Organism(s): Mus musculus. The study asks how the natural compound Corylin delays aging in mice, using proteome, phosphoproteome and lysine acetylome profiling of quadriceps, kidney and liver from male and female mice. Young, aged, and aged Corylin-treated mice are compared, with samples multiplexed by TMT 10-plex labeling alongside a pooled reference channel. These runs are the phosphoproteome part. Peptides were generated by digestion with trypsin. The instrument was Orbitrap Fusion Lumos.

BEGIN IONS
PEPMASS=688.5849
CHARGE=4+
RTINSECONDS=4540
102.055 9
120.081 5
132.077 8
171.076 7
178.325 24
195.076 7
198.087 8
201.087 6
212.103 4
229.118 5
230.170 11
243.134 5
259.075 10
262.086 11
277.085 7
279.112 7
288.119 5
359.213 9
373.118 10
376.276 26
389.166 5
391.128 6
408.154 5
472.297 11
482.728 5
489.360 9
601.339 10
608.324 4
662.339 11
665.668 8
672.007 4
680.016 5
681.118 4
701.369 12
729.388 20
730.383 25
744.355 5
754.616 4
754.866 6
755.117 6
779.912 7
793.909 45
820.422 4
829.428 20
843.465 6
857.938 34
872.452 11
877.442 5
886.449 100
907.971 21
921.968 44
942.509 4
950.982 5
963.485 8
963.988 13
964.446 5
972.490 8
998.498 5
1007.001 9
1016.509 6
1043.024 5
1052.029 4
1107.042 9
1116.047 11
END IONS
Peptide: (+229.16)-ELEEISERLEEAGGATSAQIEM(+15.99)N, probability 99%
Modified residues: a TMT 6/10/11-plex tag on the N-terminus and oxidation on M22
Chemical formula: C110[13C]4H188N29[15N]O46S
Monoisotopic mass: 2750.3119 Da
Matched intensity: 61%
Measured neutral mass: 2750.310 Da
Termini: one end was not made by the enzyme
Residues the ladder does not order: S6-R8, L9-E10, S17-N23
Fragment ions: b1 359.213, b2 472.297, b3 601.339, b4 730.383, b5 843.465, b8(2+) 608.324, b10(2+) 729.388, b11(2+) 793.909, b12(2+) 829.428, b13(2+) 857.938, b14(2+) 886.449, b15(2+) 921.968, b16(2+) 972.490, y2-H2O 262.086, y3-H2O 391.128, y7-CH4SO 744.355, b12-H2O(2+) 820.422, b14-H2O(2+) 877.442, b16-H2O(2+) 963.485, b17-H2O(2+) 1007.001, b19-NH3(2+) 1107.042, int EA 201.087, int LE 243.134, int EM(+15.99)-H2O 259.075, int EM(+15.99) 277.085, immonium E 102.055, tag ion 230.170, b16-H2O(2+) 13C 963.988